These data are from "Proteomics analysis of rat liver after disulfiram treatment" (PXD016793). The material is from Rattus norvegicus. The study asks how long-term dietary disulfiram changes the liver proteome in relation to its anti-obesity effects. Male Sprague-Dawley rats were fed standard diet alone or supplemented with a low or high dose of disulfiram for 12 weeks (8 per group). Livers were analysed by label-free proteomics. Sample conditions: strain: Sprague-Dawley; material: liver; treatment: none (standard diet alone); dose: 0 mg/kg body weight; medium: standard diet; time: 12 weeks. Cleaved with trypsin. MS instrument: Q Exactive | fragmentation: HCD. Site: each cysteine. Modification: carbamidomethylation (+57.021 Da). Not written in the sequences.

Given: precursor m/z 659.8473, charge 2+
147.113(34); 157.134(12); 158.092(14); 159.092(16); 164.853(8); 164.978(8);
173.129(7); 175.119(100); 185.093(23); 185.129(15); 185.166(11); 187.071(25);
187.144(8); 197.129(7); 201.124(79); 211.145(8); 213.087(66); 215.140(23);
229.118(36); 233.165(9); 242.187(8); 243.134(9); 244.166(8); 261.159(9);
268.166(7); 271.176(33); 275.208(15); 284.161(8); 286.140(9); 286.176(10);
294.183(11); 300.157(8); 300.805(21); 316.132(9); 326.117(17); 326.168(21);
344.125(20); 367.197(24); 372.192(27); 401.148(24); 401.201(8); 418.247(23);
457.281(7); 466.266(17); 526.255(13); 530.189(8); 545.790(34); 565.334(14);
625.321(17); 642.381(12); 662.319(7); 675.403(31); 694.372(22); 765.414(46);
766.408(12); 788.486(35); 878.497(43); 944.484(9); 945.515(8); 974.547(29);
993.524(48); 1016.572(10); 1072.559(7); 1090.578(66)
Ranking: {"VEPDLAEVVGYK": "99%"}
Mods: none; Elemental formula: C60H95N13O20; Precursor mass error: -1.2 ppm; Intensity explained: 39%; Bond coverage: 9 of 11; Source protein: Acyl-coenzyme A diphosphatase NUDT19 (Nudt19, Q6AYD9); Observed mass: 1317.680 Da; Stretches of unproven order: V1-E2, G10-Y11
Identified fragments: y1 (147.113), a2 (201.124), b2 (229.118), internal DLA (300.157), b3 (326.168), y3 (367.197), y4 (466.266), y10^2+ (545.790), y5 (565.334), b6 (625.321), y6 (694.372), y7 (765.414), y8 (878.497), y9 (993.524), y10-H2O (1072.559), y10 (1090.578)